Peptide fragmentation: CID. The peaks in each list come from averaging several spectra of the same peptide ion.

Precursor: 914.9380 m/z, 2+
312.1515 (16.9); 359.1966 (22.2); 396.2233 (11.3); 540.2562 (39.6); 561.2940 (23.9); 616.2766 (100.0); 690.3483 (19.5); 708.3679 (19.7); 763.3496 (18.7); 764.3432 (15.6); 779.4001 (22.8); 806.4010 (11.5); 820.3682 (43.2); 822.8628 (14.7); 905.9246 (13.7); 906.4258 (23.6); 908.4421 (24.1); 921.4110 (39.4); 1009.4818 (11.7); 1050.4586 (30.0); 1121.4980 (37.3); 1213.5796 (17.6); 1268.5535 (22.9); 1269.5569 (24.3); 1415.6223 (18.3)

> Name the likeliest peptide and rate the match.
1. LATQFFAETGFPC(+57.02)PSR 99%

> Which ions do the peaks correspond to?
y3 (359.1966), y5 (616.2766), y6 (763.3496), y7 (820.3682), y8 (921.4110), y9 (1050.4586), y10 (1121.4980), y11 (1268.5535), y12 (1415.6223), y14^2+ (822.8628), b5 (561.2940), b6 (708.3679), b7 (779.4001), b8 (908.4421), b9 (1009.4818), b11 (1213.5796), b4-H2O (396.2233), b6-H2O (690.3483), precursor-H2O^2+ (905.9246), precursor-NH3^2+ (906.4258), y6 isotope (764.3432), y11 isotope (1269.5569)

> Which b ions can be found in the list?
b5, b6, b7, b8, b9 and b11.